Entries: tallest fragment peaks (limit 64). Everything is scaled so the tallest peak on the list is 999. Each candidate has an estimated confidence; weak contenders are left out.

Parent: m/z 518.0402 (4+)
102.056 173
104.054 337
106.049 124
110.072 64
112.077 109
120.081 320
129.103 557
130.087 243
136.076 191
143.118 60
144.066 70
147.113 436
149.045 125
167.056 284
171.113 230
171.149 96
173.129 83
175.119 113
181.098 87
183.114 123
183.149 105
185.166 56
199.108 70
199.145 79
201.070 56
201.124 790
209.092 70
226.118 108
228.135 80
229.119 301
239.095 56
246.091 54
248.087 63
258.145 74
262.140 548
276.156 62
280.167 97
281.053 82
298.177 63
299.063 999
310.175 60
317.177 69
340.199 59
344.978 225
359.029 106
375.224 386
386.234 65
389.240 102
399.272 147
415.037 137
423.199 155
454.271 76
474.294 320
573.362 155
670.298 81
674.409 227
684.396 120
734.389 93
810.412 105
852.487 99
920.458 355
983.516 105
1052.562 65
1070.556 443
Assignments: 147.113 = y1+ | 262.140 = y2+ | 375.224 = y3+ | 474.294 = y4+ | 573.362 = y5+ | 674.409 = y6+ | 386.234 = y7++ | 229.119 = b2+ | 129.103 = y1-H2O+ | 130.087 = y1-NH3+ | 201.124 = a2+ | 298.177 = a3+ | 340.199 = int PNK | 102.056 = imm E | 104.054 = imm M
Rank 1: VEPNKKPLSSMSPTVVLDK
Chance of being right: 90%
Theoretical neutral mass: 2068.1238 Da | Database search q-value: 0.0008 | Neutral mass: 2068.132 Da | Residues the ladder does not order: V1-E2, P3-S12

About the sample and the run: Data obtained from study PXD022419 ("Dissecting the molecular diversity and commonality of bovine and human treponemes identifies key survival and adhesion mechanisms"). Sample conditions: material: cell pellet. The protease used was trypsin. MS instrument: Q Exactive.